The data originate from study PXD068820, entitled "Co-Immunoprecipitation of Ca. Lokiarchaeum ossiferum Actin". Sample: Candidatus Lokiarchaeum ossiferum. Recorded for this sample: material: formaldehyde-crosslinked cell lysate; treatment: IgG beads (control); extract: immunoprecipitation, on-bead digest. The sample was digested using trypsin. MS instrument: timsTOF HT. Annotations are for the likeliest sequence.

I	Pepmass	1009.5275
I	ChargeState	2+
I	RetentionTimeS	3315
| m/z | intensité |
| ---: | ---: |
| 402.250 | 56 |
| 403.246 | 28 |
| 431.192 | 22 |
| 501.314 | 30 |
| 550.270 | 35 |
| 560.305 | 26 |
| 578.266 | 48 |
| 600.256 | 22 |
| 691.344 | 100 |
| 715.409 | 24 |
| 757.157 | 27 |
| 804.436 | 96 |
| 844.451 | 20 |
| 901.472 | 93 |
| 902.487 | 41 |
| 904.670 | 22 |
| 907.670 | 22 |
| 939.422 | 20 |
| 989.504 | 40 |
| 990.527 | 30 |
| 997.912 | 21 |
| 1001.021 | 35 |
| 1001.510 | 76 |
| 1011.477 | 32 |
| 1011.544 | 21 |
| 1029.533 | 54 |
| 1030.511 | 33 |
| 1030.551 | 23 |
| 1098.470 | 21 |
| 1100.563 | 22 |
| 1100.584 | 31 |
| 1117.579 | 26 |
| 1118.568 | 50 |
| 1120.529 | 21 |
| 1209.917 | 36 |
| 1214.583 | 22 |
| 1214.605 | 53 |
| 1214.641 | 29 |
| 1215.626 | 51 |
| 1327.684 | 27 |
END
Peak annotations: b6 (691.344), b7 (804.436), y9 (901.472), y4 (402.250), y10 (1029.533), y12 (1214.605), b5 (578.266), b9 (989.504), a5 (550.270), precursor-NH3++ (1001.021), y5 (501.314), y13 (1327.684), b10 (1117.579), y7 (715.409), b4 (431.192), y11 (1100.563), y8 (844.451)
Assignment: IMGEFLINAQGEDVVAGVR
P(correct): 99%
Mods: none
Molecular formula: C88H144N24O28S
Theoretical neutral mass: 2017.0303 Da
Matched intensity: 53%
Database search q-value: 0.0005
Residues whose order the peaks leave open: I1-E4, D13-V14, A16-R19